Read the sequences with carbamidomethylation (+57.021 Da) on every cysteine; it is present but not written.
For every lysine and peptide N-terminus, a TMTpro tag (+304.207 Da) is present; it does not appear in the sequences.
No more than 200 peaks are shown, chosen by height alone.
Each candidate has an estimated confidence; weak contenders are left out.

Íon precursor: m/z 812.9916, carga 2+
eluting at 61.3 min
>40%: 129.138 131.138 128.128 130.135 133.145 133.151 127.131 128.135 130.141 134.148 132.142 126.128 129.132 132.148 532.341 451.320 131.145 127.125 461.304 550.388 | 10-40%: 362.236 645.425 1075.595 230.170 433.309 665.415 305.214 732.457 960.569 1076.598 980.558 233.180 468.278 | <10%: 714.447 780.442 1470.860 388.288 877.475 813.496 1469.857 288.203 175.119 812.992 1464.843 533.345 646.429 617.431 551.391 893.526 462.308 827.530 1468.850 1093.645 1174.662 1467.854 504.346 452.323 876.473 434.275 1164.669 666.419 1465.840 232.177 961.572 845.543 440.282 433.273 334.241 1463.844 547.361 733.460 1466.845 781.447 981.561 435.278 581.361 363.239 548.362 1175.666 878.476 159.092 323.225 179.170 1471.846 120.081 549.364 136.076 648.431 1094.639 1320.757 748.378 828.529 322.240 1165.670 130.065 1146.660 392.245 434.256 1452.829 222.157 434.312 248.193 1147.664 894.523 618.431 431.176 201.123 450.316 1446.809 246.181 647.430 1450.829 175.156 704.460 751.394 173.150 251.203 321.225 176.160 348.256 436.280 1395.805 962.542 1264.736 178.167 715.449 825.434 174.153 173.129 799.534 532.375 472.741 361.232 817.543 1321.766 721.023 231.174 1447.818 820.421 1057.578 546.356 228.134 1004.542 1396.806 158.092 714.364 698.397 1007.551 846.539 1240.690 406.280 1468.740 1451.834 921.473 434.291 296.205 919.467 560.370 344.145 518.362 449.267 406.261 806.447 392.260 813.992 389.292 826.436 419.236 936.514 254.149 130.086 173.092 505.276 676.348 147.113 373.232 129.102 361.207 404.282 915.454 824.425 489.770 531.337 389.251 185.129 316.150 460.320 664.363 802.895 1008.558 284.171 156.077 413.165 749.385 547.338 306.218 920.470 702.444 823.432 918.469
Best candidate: GVALSLDDVK
Reliability: 99%
Not ruled out: nothing close
Modified residues: only the fixed ones | Elemental formula: C60[13C]14H127N13[15N]4O22 | Theoretical neutral mass: 1623.9693 Da | Error: -0.4 ppm | Intensity explained: 86% | Bond coverage: 9 of 9 | Order not fixed by the main ion series: none
Annotation: 451.320: y1, 550.388: y2, 665.415: y3, 780.442: y4, 893.526: y5, 980.558: y6, 1093.645: y7, 1164.669: y8, 362.236: b1, 461.304: b2, 532.341: b3, 645.425: b4, 732.457: b5, 845.543: b6, 960.569: b7, 1075.595: b8, 1174.662: b9, 434.291: y1-NH3, 532.375: y2-H2O, 962.542: y6-H2O, 1146.660: y8-H2O, 714.447: b5-H2O, 827.530: b6-H2O, 1057.578: b8-H2O, 334.241: a1, 433.309: a2, 504.346: a3, 617.431: a4, 704.460: a5, 817.543: a6, 812.992: precursor++, 173.129: int LS-CO, 185.129: int AL, 201.123: int LS, 316.150: int SLD, 344.145: int LDD, 431.176: int SLDD, 305.214: intact tag, 126.128: reporter ion, 127.125: reporter ion, 127.131: reporter ion, 128.128: reporter ion, 128.135: reporter ion, 129.132: reporter ion, 129.138: reporter ion, 130.135: reporter ion, 130.141: reporter ion, 131.138: reporter ion, 131.145: reporter ion, 132.142: reporter ion, 132.148: reporter ion, 133.145: reporter ion, 133.151: reporter ion, 134.148: reporter ion, 306.218: intact tag isotope, 363.239: b1 isotope, 452.323: y1 isotope, 462.308: b2 isotope, 533.345: b3 isotope, 551.391: y2 isotope, 618.431: a4 isotope, 646.429: b4 isotope, 647.430: b4 2nd isotope, 666.419: y3 isotope, 715.449: b5-H2O isotope, 733.460: b5 isotope, 781.447: y4 isotope, 813.496: precursor++ isotope, 813.992: precursor++ 2nd isotope, 828.529: b6-H2O isotope, 846.539: b6 isotope, 894.523: y5 isotope, 961.572: b7 isotope, 981.561: y6 isotope, 1076.598: b8 isotope, 1094.639: y7 isotope, 1147.664: y8-H2O isotope, 1165.670: y8 isotope, 1175.666: b9 isotope

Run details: organism=Rattus norvegicus. Sample details: material: whole brain. Protease used: trypsin. Fragment spectra were generated by HCD and measured on Orbitrap Fusion.